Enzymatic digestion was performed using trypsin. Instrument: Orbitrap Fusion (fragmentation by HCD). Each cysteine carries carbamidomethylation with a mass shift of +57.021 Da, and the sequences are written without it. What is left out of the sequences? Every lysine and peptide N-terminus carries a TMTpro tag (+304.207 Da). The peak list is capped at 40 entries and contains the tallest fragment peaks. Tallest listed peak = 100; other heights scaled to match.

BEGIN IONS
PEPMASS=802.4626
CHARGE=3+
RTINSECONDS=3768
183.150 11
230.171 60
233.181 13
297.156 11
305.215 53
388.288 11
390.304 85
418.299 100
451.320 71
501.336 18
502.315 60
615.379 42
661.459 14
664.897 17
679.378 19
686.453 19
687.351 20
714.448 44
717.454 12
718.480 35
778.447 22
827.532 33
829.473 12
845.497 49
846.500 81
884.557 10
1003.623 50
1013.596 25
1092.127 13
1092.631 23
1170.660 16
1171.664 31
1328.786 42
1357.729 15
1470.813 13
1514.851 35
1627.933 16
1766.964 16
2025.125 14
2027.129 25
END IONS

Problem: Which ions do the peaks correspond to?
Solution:
* 451.320 = y1
* 661.459 = y3
* 718.480 = y4
* 1003.623 = y6
* 502.315 = y6++
* 1328.786 = y9
* 664.897 = y9++
* 1514.851 = y11
* 1627.933 = y12
* 418.299 = b1
* 679.378 = b3
* 778.447 = b4
* 501.336 = b2-CH4SO
* 615.379 = b3-CH4SO
* 714.448 = b4-CH4SO
* 827.532 = b5-CH4SO
* 884.557 = b6-CH4SO
* 1013.596 = b7-CH4SO
* 390.304 = a1
* 305.215 = cleaved tag

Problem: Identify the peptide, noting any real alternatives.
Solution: IM[Oxidation]NVIGEPIDERGPIK
Estimated probability: 99%

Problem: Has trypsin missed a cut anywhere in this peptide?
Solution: n = 1; after R12.

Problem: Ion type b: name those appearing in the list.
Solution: b1, b3 and b4.